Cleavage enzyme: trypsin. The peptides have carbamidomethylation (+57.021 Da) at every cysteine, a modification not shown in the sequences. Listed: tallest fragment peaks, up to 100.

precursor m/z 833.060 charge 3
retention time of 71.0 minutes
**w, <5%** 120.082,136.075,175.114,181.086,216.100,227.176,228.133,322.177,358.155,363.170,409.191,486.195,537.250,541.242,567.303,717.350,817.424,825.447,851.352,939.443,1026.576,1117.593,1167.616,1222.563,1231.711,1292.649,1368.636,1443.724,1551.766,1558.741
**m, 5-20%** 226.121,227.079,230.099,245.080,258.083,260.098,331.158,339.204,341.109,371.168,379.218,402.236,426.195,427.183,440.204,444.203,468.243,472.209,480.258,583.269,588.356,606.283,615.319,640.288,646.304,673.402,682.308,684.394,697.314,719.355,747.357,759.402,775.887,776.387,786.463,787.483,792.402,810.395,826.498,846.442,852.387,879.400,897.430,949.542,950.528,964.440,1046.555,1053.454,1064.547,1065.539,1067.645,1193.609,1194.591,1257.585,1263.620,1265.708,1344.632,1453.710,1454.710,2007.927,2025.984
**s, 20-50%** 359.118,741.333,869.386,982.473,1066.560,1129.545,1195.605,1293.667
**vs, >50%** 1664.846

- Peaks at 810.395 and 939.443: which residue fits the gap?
  The observed gap, 129.048, agrees with the residue mass of glutamate (E), 129.043.

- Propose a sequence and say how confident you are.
  EDNIPQLEDVSQFLQTCTGFR
How sure: 0.99

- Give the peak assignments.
  120.082	imm F
245.080	b2
339.204	IPQ internal
341.109	b3-H2O
359.118	b3
371.168	y6^2
426.195	y7-H2O^2
468.243	PQLE internal
472.209	b4
480.258	y4
583.269	PQLED internal
640.288	y5
697.314	b6
741.333	y6
792.402	b7-H2O
810.395	b7
869.386	y7
939.443	b8
982.473	y8
1129.545	y9
1222.563	b11-H2O
1257.585	y10
1344.632	y11
1368.636	b12
1443.724	y12
1558.741	y13
2007.927	y17-H2O
2025.984	y17

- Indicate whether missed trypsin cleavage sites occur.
  None present.